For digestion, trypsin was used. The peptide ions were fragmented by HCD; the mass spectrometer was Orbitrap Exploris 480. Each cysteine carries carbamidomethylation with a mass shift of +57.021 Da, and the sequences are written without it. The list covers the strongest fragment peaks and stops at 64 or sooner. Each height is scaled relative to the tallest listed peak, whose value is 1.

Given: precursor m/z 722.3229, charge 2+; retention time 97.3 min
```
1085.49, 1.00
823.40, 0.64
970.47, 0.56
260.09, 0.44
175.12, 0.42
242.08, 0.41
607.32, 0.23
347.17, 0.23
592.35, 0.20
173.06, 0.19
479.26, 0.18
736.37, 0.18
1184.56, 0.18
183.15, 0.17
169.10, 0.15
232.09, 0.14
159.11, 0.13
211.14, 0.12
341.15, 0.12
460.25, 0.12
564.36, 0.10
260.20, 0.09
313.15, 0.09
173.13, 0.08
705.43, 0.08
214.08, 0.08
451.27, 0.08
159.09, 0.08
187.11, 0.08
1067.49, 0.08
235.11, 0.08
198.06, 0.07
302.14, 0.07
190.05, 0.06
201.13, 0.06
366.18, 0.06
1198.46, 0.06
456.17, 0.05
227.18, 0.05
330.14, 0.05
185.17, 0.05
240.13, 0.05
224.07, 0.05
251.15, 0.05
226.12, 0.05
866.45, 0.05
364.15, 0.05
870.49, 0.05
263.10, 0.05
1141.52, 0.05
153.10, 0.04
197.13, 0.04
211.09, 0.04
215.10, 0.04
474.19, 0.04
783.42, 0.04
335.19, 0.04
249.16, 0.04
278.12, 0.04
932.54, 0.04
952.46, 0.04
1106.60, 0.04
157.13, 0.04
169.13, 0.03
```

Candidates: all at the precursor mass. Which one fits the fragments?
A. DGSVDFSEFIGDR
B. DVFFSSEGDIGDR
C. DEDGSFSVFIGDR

Candidate A.

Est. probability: 99%
Identified fragments: 159.11 (internal SV-CO) | 169.10 (internal SV-H2O) | 173.06 (b2) | 175.12 (y1) | 187.11 (internal SV) | 215.10 (internal VD) | 232.09 (a3) | 235.11 (internal FS) | 242.08 (b3-H2O) | 260.09 (b3) | 263.10 (internal DF) | 302.14 (internal SVD) | 330.14 (y3-NH3) | 341.15 (b4-H2O) | 347.17 (y3) | 364.15 (internal FSE) | 456.17 (b5-H2O) | 460.25 (y4) | 474.19 (b5) | 607.32 (y5) | 736.37 (y6) | 823.40 (y7) | 952.46 (y8-H2O) | 970.47 (y8) | 1067.49 (y9-H2O) | 1085.49 (y9) | 1184.56 (y10)